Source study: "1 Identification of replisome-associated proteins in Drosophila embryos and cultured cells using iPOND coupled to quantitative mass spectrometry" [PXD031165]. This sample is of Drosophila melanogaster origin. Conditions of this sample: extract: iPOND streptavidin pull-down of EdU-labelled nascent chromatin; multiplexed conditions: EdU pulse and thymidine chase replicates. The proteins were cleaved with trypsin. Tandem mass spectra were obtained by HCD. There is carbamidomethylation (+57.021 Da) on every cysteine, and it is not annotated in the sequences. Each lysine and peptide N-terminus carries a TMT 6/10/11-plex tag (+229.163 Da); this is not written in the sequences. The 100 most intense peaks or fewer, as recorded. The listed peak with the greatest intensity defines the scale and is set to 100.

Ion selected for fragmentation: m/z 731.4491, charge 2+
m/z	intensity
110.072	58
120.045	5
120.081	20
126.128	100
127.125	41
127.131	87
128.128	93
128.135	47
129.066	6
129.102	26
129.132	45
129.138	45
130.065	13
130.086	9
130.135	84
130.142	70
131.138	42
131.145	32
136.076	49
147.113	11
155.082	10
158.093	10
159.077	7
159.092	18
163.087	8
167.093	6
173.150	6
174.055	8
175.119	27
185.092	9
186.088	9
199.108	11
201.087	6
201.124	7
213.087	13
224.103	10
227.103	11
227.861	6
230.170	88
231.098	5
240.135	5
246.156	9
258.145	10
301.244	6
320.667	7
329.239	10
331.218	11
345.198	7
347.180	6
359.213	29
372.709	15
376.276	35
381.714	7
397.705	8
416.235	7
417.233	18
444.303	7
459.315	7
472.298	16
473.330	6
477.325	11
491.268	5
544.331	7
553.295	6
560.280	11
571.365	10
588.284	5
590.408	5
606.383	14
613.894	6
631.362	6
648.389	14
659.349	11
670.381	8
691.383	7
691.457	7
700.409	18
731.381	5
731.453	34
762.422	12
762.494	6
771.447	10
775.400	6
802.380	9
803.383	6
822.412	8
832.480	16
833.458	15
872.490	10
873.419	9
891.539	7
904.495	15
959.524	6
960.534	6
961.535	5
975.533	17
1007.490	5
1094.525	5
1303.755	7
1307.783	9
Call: ELVEATITK [0.99]
Modified residues: only the fixed ones
Monoisotopic mass: 1460.8856 Da
Explained intensity: 57%
Bonds covered: 8 of 8
Protein: Hat-trick, isoform D (htk, Q9VWP5)
Protein positions: 78-86
Species: Drosophila melanogaster
Neutral mass: 1460.884 Da
Residues the ladder does not order: none
Fragment annotation: 126.128 reporter ion; 128.128 reporter ion; 230.170 tag ion; 127.131 reporter ion; 130.135 reporter ion; 130.142 reporter ion; 128.135 reporter ion; 129.138 reporter ion; 129.132 reporter ion; 131.138 reporter ion; 127.125 reporter ion; 376.276 y1; 731.453 precursor 2+; 131.145 reporter ion; 359.213 b1; 700.409 b4; 472.298 b2; 477.325 y2; 331.218 a1; 571.365 b3; 872.490 b6; 771.447 b5; 459.315 y2-H2O; 691.457 y4; 444.303 a2; 891.539 y6; 762.494 y5; 590.408 y3